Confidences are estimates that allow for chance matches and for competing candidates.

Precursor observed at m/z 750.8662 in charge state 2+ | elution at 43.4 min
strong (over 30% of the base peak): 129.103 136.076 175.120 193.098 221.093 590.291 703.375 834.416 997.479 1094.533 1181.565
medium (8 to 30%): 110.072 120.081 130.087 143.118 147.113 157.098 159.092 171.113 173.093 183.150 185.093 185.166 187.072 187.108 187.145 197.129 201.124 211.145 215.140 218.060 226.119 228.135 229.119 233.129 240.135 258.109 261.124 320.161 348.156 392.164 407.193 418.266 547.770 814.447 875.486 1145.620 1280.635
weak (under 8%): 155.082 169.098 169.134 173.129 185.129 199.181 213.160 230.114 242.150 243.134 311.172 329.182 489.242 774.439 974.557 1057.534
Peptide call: unknown

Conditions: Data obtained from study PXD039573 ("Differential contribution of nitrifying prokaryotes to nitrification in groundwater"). The sample: material: groundwater filter biomass (0.2 µm); setting: karstic carbonate rock aquifer groundwater; extract: phenol-chloroform protein extract, in-gel tryptic digest. Cleavage enzyme: trypsin. How were the spectra acquired? On Q Exactive HF, using HCD.